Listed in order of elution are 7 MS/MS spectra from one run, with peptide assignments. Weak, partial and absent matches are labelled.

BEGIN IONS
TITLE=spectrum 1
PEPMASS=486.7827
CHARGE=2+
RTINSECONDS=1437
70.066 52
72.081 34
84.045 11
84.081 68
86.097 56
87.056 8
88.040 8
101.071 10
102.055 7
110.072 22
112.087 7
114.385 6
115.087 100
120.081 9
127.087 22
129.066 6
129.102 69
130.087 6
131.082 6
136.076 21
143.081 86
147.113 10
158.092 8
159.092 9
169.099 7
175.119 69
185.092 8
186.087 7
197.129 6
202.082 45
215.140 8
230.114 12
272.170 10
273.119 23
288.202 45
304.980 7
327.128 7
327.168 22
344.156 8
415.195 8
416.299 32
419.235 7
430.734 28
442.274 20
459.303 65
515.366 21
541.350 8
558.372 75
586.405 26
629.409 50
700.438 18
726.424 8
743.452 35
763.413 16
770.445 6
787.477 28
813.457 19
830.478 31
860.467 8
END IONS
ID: AASNAVK(+43.01)IR (confidence 90%)
Matched peaks:
  72.081 Imm-V
  86.097 Imm-L/I
  87.056 Imm-N
  112.087 Imm-R-NH3
  115.087 a2
  143.081 b2
  158.092 y1-NH3
  175.119 y1
  186.087 internal NA
  202.082 internal SN
  230.114 b3
  273.119 internal ASN
  288.202 y2
  327.128 b4-NH3
  344.156 b4
  415.195 b5
  442.274 y3-NH3
  459.303 y3
  541.350 y4-NH3
  558.372 y4
  629.409 y5
  726.424 y6-NH3
  743.452 y6
  813.457 y7-NH3
  830.478 y7

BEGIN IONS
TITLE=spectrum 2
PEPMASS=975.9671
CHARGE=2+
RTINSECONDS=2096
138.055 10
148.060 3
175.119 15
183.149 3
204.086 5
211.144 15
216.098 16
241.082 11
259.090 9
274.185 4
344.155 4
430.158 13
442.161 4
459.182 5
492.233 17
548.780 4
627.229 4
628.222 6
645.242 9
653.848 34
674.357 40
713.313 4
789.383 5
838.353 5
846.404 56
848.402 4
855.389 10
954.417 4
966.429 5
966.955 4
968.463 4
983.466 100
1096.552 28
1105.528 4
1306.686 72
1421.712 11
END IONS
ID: TNQDADPLIHGDSQNAVR (confidence 75%); else another sequence or form (confidence 25%)
Matched peaks:
  175.119 y1
  183.149 internal PL-CO
  211.144 internal PL
  216.098 b2
  274.185 y2
  344.155 b3
  430.158 internal QDAD
  442.161 b4-NH3
  459.182 b4
  492.233 y9 2+
  548.780 y10 2+
  627.229 b6-H2O
  628.222 b6-NH3
  645.242 b6
  653.848 y12 2+
  674.357 y6
  789.383 y7
  838.353 b8-NH3
  846.404 y8
  855.389 b8
  966.429 y9-NH3
  966.955 parent-H2O 2+
  968.463 b9
  983.466 y9
  1096.552 y10
  1105.528 b10
  1306.686 y12
  1421.712 y13

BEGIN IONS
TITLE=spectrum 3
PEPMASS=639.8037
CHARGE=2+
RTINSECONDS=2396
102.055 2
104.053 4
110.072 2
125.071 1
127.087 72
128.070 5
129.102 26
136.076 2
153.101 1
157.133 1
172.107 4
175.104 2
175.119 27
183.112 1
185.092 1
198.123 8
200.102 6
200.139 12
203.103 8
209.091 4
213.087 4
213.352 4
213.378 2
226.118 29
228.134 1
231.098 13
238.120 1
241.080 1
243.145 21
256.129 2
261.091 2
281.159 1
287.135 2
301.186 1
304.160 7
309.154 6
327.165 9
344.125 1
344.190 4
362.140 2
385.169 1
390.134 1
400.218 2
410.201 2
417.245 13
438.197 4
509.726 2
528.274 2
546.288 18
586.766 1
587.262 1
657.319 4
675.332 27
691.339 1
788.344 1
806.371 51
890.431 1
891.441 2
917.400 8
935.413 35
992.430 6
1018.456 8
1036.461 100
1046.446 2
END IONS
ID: AK(+43.01)TEMEELER (confidence 90%)
Matched peaks:
  102.055 Imm-E
  104.053 Imm-M
  175.119 y1
  203.103 internal TE-CO
  213.087 internal TE-H2O
  226.118 b2-NH3
  231.098 internal TE
  243.145 b2
  261.091 internal EM
  287.135 y2-NH3
  304.160 y2
  327.165 b3-NH3
  344.125 internal TEM-H2O
  344.190 b3
  362.140 internal TEM
  390.134 internal EME
  400.218 y3-NH3
  417.245 y3
  509.726 y8-H2O 2+
  528.274 y4-H2O
  546.288 y4
  657.319 y5-H2O
  675.332 y5
  806.371 y6
  917.400 y7-H2O
  935.413 y7
  1018.456 y8-H2O
  1036.461 y8

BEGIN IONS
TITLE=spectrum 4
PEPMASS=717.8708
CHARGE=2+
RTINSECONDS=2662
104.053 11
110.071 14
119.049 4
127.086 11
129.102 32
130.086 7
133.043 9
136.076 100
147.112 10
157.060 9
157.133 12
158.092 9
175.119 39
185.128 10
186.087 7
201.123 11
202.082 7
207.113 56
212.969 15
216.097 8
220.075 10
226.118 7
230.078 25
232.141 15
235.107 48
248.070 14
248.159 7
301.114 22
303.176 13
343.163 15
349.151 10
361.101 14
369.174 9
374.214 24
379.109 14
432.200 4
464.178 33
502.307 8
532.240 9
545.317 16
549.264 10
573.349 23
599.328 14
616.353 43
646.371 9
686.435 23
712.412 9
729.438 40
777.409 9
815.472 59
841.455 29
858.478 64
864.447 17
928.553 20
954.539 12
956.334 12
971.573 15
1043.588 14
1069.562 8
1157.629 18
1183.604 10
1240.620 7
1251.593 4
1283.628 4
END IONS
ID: YANDIEIAK(+43.01)AQR (confidence 90%)
Matched peaks:
  136.076 Imm-Y
  157.133 internal IA-CO
  158.092 y1-NH3
  175.119 y1
  185.128 internal IA
  186.087 internal AN
  202.082 internal ND-CO
  207.113 a2
  230.078 internal ND
  235.107 b2
  301.114 internal AND
  303.176 y2
  343.163 internal NDI
  349.151 b3
  374.214 y3
  464.178 b4
  545.317 y4
  599.328 y5-NH3
  616.353 y5
  712.412 y6-NH3
  729.438 y6
  841.455 y7-NH3
  858.478 y7
  954.539 y8-NH3
  1069.562 y9-NH3
  1183.604 y10-NH3

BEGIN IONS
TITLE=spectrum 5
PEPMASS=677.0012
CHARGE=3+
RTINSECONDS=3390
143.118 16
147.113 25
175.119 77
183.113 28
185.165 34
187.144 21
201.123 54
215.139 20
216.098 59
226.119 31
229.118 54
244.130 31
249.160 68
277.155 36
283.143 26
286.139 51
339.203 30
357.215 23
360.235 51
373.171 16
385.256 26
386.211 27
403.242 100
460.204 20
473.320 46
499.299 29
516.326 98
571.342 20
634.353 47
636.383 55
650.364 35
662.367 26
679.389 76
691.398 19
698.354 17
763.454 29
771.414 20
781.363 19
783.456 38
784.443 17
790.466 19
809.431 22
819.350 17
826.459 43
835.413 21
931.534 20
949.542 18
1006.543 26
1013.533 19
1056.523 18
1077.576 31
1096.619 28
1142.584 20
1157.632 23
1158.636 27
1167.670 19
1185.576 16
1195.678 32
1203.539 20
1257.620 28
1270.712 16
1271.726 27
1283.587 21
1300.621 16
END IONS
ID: IDGVTDKDETEFYLGK(+43.01)R (confidence 85%); else IDGVTDK(+43.01)DETEFYLGKR (confidence 5%)
Matched peaks for the leading candidate:
  175.119 y1
  201.123 a2
  229.118 b2
  286.139 b3
  373.171 internal KDE
  386.211 y3-NH3
  403.242 y3
  460.204 internal TDKD
  499.299 y4-NH3
  516.326 y4
  662.367 y5-NH3
  679.389 y5
  809.431 y6-NH3
  826.459 y6
  1203.539 b11
  1283.587 y10-NH3
  1300.621 y10

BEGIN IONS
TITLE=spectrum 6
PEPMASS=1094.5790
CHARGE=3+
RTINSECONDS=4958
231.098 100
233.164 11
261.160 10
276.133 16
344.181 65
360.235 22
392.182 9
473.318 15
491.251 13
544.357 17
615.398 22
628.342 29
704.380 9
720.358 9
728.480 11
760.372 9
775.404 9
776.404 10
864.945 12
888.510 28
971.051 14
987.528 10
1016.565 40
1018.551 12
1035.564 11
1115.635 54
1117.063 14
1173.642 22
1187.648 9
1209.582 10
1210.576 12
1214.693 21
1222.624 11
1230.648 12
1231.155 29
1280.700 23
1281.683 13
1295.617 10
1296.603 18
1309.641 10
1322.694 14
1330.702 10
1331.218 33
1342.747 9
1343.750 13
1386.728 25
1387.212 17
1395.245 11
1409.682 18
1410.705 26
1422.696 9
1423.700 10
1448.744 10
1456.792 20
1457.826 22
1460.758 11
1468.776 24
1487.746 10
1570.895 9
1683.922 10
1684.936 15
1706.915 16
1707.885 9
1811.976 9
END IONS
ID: TELFQTVDLYEKQ(+0.98)NLNQVVQC(+57.02)IAALGRK as its M+2 isotope (confidence 40%); else TELFQTVDLYEKQN(+0.98)LNQVVQC(+57.02)IAALGRK as its M+2 isotope (confidence 35%); else TELFQTVDLYEKQNLN(+0.98)QVVQC(+57.02)IAALGRK as its M+2 isotope (confidence 10%); else another sequence or form (confidence 15%)
Matched peaks for the leading candidate:
  231.098 b2
  233.164 internal LF-CO
  261.160 internal LF
  276.133 internal FQ
  344.181 b3
  360.235 y3
  392.182 internal DLY
  473.318 y4
  491.251 b4
  544.357 y5
  615.398 y6
  720.358 b6
  728.480 y7
  888.510 y8
  971.051 y17 2+
  1016.565 y9
  1035.564 y18 2+
  1115.635 y10
  1173.642 y20 2+
  1210.576 b10
  1214.693 y11
  1222.624 y21-NH3 2+
  1231.155 y21 2+
  1280.700 y22 2+
  1322.694 y23-NH3 2+
  1331.218 y23 2+
  1342.747 y12
  1343.750 y12 isotope
  1386.728 y24-NH3 2+
  1395.245 y24 2+
  1456.792 y13
  1460.758 b25 2+
  1468.776 y25 2+
  1683.922 y15
  1684.936 y15 isotope

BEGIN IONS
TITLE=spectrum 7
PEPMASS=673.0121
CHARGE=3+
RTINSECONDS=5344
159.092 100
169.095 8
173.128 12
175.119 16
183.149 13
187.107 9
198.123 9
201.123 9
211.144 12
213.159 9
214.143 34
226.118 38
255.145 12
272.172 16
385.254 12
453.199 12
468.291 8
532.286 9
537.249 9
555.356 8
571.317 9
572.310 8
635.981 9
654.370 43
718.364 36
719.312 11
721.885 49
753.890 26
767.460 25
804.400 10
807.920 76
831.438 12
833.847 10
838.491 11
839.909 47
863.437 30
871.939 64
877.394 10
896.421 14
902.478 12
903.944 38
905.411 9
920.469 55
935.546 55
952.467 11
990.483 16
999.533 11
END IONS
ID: IPQGDWIWPAIWM(+15.99)LPR and a sodium ion in place of a proton (+21.982 Da), position not fixed by the fragments (confidence 90%)
Matched peaks:
  159.092 Imm-W
  175.119 y1
  183.149 a2
  211.144 b2
  255.145 y2-NH3
  272.172 y2
  385.254 y3
  468.291 y4-CH4SO
  532.286 y4
  654.370 y5-CH4SO
  718.364 y5
  719.312 b6
  831.438 y6
  838.491 y7-CH4SO
  839.909 y13 2+
  871.939 y14-CH4SO 2+
  902.478 y7
  903.944 y14 2+
  920.469 y15-CH4SO 2+
  935.546 y8-CH4SO
  952.467 y15 2+
  999.533 y8

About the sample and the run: Sample from Dreissena polymorpha. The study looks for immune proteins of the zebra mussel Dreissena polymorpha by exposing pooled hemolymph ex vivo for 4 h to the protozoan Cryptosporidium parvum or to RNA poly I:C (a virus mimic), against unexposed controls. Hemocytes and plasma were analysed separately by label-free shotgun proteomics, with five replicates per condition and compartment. The proteins underwent trypsin digestion. The instrument was Q Exactive HF.